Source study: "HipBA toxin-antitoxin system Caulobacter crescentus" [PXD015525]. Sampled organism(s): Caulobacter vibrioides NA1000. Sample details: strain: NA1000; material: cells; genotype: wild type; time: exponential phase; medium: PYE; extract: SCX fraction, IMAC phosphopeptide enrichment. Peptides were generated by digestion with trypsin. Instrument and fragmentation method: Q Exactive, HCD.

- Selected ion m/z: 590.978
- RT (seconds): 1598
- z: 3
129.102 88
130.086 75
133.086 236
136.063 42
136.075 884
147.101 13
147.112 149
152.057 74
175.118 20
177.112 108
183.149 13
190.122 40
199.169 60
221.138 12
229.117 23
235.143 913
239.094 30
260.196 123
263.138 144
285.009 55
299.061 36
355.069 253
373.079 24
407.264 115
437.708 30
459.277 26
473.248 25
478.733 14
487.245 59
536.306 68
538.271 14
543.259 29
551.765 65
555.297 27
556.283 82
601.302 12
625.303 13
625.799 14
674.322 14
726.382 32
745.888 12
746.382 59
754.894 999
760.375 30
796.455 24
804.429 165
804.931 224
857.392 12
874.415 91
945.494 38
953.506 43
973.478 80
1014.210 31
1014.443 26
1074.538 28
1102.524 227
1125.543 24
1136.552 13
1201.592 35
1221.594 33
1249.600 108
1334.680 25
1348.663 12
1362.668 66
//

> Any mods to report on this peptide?
Negative.

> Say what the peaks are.
mz,ion
754.894,y14^2+
235.143,a2
136.075,immonium Y
804.931,y15^2+ isotope
804.429,y15^2+
147.112,y1
263.138,b2
260.196,y2
407.264,y3
129.102,y1-18
130.086,y1-17
536.306,y4
746.382,y14-17^2+
953.506,y8
726.382,y13^2+
1125.543,y10
229.117,int. VE
674.322,b13-17^2+
1136.552,b11
745.888,y14-18^2+

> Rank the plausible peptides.
  YVGGLRGDFGNVEFLK - 99%